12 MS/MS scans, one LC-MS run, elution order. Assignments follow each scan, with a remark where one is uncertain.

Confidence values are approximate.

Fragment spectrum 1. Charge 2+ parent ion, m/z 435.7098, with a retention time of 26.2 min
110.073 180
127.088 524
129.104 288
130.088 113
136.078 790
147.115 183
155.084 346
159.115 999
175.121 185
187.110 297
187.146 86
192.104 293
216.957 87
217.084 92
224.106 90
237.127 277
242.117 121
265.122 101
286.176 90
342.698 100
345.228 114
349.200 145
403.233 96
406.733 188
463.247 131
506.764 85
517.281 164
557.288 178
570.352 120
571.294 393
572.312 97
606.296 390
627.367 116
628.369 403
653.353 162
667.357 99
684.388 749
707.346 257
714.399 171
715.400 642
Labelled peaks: 147.12 (y1 +K), 606.30 (y5), 707.35 (y6 +T), 265.12 (b2 +YT), 130.09 (y1-NH3), 237.13 (a2), 136.08 (imm(Y))
Rank 1: YTGPSW(diox)K, 25%

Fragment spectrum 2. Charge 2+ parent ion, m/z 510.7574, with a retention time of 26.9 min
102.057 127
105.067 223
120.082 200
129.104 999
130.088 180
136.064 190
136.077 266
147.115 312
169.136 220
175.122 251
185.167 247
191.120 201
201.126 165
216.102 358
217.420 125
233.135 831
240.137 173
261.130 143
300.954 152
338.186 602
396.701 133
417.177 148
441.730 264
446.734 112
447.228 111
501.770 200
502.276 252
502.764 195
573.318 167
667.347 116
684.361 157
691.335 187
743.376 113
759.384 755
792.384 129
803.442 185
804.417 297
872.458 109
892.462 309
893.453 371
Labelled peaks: 175.12 (y1 +R), 573.32 (y5), 759.38 (y7 +GE), 872.46 (y8 +I), 261.13 (b2 +M(ox)I), 684.36 (y6-H2O), 233.14 (a2), 102.06 (imm(E))
Rank 1: M(ox)IGENVQGR at M+1, 98%

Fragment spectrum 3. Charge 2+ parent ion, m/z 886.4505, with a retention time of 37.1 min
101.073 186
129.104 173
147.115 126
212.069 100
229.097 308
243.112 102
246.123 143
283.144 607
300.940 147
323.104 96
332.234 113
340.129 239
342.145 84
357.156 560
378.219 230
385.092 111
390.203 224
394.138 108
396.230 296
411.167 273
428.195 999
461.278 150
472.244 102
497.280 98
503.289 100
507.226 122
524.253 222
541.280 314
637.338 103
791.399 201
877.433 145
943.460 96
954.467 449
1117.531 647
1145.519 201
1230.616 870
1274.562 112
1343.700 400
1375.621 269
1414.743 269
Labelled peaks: 147.12 (y1 +K), 332.23 (y3 +GK), 461.28 (y4 +E), 791.40 (y7 +NTD), 954.47 (y8 +Y), 1117.53 (y9 +Y), 1230.62 (y10 +L), 1343.70 (y11 +I), 1414.74 (y12 +A), 229.10 (b2 +NN), 357.16 (b3 +Q), 428.20 (b4 +A), 541.28 (b5 +I), 129.10 (y1-H2O), 212.07 (b2-NH3), 340.13 (b3-NH3), 411.17 (b4-NH3), 524.25 (b5-NH3), 637.34 (b6-NH3), 877.43 (precursor-NH3++), 243.11 (int(NQ)), 101.07 (imm(Q))
Rank 1: NNQAILYYNTDEGKK at M+1, 99%

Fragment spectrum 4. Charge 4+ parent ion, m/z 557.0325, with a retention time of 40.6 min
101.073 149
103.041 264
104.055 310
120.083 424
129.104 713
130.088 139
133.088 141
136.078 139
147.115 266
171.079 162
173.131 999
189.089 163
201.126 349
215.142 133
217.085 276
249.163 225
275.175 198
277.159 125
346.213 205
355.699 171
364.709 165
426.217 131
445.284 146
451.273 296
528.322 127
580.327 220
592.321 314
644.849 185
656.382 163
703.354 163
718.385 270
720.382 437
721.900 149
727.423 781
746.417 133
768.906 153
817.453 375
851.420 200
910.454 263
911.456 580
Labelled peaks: 147.12 (y1 +K), 580.33 (y11++), 644.85 (y12++ +E), 718.39 (y13++ +F), 768.91 (y14++ +T), 217.09 (b2 +TD), 129.10 (y1-H2O), 130.09 (y1-NH3), 851.42 (b17-H2O++), 189.09 (a2), 101.07 (imm(Q)), 120.08 (imm(F))
Rank 1: TDANGQTTFEGLALKDGDKDK at M+1, 85%; alternatively TDAN(deam)GQTTFEGLALKDGDKDK, 5%

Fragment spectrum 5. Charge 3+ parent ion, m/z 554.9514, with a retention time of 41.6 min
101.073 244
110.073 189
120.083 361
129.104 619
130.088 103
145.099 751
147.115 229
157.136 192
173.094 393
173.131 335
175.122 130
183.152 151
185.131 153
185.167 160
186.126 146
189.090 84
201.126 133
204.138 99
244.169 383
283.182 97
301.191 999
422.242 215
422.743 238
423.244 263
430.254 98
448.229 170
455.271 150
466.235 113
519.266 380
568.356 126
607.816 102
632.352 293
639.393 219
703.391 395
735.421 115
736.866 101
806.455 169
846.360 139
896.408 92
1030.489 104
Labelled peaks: 147.12 (y1 +K), 204.14 (y2 +G), 301.19 (y3 +P), 448.23 (y4 +M(ox)), 519.27 (y5 +A), 632.35 (y6 +L), 703.39 (y7 +A), 607.82 (y11++), 173.09 (b2 +TA), 846.36 (b7), 1030.49 (b9 +LA), 129.10 (y1-H2O), 130.09 (y1-NH3), 186.13 (y2-H2O), 283.18 (y3-H2O), 455.27 (y5-CH4SO), 568.36 (y6-CH4SO), 639.39 (y7-CH4SO), 736.87 (y13-NH3++), 145.10 (a2), 157.14 (int(LA-CO)), 185.13 (int(LA)), 101.07 (imm(Q)), 110.07 (imm(H)), 120.08 (imm(F))
Rank 1: TAQFHC(cam)TLALAM(ox)PGK at M+1, 99%

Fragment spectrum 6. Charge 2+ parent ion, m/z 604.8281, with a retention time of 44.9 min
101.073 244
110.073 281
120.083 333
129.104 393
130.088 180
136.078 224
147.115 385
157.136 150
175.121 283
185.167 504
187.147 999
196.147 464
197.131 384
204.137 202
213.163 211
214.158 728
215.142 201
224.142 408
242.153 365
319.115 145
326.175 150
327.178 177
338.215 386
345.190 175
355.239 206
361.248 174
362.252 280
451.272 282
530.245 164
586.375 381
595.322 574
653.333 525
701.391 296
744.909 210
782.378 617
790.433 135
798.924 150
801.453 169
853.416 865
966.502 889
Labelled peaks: 175.12 (y1 +R), 451.27 (y3 +IY), 653.33 (y5 +SD), 782.38 (y6 +E), 853.42 (y7 +A), 966.50 (y8 +L), 242.15 (b2 +QL), 355.24 (b3 +L), 224.14 (b2-H2O), 338.22 (b3-NH3), 101.07 (a1), 214.16 (a2), 595.32 (precursor-H2O++), 136.08 (imm(Y))
Rank 1: QLLAESDIYR at M+1, 99%

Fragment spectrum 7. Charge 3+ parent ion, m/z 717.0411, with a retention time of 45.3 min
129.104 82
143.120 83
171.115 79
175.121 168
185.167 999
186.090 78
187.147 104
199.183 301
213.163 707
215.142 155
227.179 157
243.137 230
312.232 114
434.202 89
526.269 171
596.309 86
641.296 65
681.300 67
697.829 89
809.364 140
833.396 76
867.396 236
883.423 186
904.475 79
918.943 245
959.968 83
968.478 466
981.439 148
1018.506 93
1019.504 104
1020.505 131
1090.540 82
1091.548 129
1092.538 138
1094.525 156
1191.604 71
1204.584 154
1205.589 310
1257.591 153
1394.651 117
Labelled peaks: 175.12 (y1 +R), 526.27 (y4 +STY), 641.30 (y5 +D), 867.40 (y7 +PE), 434.20 (y7++), 981.44 (y8 +N), 1094.53 (y9 +L), 1257.59 (y10 +Y), 1394.65 (y11 +H), 697.83 (y11++), 883.42 (y15++), 918.94 (y16++ +A), 968.48 (y17++ +V), 213.16 (b2 +LV), 312.23 (b3 +V), 959.97 (y17-NH3++), 185.17 (a2), 143.12 (int(VA-CO)), 171.12 (int(VA))
Rank 1: LVVATGNVHYLNPEDSTYR at M+1, 99%

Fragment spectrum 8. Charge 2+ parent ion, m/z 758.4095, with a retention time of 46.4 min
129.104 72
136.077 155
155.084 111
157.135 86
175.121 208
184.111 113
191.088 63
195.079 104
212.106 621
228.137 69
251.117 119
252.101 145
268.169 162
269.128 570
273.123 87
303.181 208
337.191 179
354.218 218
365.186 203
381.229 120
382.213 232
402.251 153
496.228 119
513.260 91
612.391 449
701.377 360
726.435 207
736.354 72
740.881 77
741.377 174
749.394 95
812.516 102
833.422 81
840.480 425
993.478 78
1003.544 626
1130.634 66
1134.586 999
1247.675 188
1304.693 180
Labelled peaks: 175.12 (y1 +R), 303.18 (y2 +Q), 402.25 (y3 +V), 612.39 (y5 +PI), 726.44 (y6 +N), 840.48 (y7 +N), 1003.54 (y8 +Y), 1134.59 (y9 +M), 1247.68 (y10 +I), 1304.69 (y11 +G), 701.38 (y12++ +P), 212.11 (b2 +NP), 269.13 (b3 +G), 382.21 (b4 +I), 513.26 (b5 +M), 195.08 (b2-NH3), 251.12 (b3-H2O), 252.10 (b3-NH3), 365.19 (b4-NH3), 496.23 (b5-NH3), 184.11 (a2), 354.22 (a4), 749.39 (precursor-H2O++), 155.08 (int(PG)), 228.14 (int(VQ)), 268.17 (int(PGI)), 136.08 (imm(Y))
Rank 1: NPGIMYNNPIVQR, 90%

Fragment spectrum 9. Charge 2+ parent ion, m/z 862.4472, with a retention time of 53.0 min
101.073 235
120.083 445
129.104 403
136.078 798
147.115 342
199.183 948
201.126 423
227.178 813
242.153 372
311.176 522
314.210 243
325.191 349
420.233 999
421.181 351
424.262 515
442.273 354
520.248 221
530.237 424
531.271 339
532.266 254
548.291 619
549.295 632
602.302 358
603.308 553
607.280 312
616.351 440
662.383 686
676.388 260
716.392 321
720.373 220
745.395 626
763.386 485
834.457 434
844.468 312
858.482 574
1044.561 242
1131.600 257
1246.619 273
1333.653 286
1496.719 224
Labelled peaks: 147.12 (y1 +K), 616.35 (y6), 745.40 (y7 +E), 858.48 (y8 +L), 1044.56 (y9 +W), 1131.60 (y10 +S), 1246.62 (y11 +D), 1333.65 (y12 +S), 1496.72 (y13 +Y), 227.18 (b2 +LL), 129.10 (y1-H2O), 199.18 (a2), 101.07 (imm(Q)), 136.08 (imm(Y))
Rank 1: LLYSDSWLEAQNGVK at M+1, 99%

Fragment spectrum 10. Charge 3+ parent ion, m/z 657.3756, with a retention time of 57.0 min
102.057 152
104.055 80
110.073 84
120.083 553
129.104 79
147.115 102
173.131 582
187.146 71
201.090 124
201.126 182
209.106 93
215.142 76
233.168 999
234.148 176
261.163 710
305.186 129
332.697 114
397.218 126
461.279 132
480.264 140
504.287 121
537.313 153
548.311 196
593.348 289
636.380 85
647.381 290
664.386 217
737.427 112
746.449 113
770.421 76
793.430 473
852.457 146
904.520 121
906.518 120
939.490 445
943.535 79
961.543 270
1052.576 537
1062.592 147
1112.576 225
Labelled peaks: 147.12 (y1 +K), 234.15 (y2 +S), 305.19 (y3 +A), 461.28 (y5 +GV), 548.31 (y6 +S), 647.38 (y7 +V), 746.45 (y8 +V), 904.52 (y10 +GT), 961.54 (y11 +G), 1062.59 (y12 +T), 209.11 (b2 +HA), 480.26 (b5 +ASL), 593.35 (b6 +I), 664.39 (b7 +A), 332.70 (b7++), 793.43 (b8 +E), 397.22 (b8++), 906.52 (b9 +L), 504.29 (b10++ +T), 129.10 (y1-H2O), 943.54 (y11-H2O), 102.06 (imm(E)), 110.07 (imm(H))
Rank 1: HAASLIAELTGGTVVSGVASK at M+2, 99%

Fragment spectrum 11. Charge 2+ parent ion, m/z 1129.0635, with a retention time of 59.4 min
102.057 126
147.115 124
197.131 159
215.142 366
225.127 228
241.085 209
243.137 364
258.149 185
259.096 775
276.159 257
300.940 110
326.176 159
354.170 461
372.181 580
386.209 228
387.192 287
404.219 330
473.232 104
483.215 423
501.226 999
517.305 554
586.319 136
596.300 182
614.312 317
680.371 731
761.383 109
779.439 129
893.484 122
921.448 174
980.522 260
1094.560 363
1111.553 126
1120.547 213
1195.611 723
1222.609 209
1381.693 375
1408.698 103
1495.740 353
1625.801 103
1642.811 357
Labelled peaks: 147.12 (y1 +K), 276.16 (y2 +E), 404.22 (y3 +Q), 517.31 (y4 +L), 680.37 (y5 +Y), 779.44 (y6 +V), 893.48 (y7 +N), 980.52 (y8 +S), 1094.56 (y9 +N), 1195.61 (y10 +T), 1381.69 (y11 +W), 1495.74 (y12 +N), 1642.81 (y13 +F), 243.14 (b2 +EI), 372.18 (b3 +E), 501.23 (b4 +E), 614.31 (b5 +I), 761.38 (b6 +F), 258.15 (y2-H2O), 386.21 (y3-H2O), 387.19 (y3-NH3), 225.13 (b2-H2O), 354.17 (b3-H2O), 483.22 (b4-H2O), 596.30 (b5-H2O), 102.06 (a1), 215.14 (a2), 473.23 (a4), 586.32 (a5), 241.09 (int(EE-H2O)), 259.10 (int(EE))
Rank 1: EIEEIFNWTNSNVYLQEK at M+1, 99%

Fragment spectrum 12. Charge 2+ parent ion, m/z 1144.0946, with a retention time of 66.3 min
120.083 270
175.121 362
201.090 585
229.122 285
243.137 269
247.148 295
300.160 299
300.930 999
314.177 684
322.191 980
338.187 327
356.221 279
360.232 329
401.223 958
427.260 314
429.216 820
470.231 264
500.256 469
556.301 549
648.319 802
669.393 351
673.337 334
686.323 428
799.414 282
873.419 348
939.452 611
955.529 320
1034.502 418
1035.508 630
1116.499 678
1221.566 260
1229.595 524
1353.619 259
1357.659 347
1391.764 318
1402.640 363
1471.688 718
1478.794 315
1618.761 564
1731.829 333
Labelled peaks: 175.12 (y1 +R), 338.19 (y2 +Y), 673.34 (y5 +TAY), 873.42 (y7 +AE), 1116.50 (y9 +NE), 1229.60 (y10 +L), 1357.66 (y11 +Q), 1471.69 (y12 +N), 1618.76 (y13 +F), 1731.83 (y14 +L), 201.09 (b2 +AE), 314.18 (b3 +L), 427.26 (b4 +L), 556.30 (b5 +E), 669.39 (b6 +L), 1035.51 (y17-NH3++), 243.14 (int(EL)), 356.22 (int(ELL)), 120.08 (imm(F))
Rank 1: AELLELFNQLNEAETAYYR, 90%

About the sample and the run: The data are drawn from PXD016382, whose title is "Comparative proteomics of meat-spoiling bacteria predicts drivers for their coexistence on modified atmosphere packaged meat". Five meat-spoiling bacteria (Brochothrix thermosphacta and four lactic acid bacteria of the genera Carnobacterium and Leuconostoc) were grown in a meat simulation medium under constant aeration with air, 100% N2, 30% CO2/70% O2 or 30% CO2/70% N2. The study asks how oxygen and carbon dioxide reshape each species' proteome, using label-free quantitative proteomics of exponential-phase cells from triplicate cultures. Recorded for this sample: material: bacterial cells; medium: meat simulation medium; time: exponential growth phase. The proteins had been digested by trypsin. MS instrument: Q Exactive HF-X | fragmentation: HCD.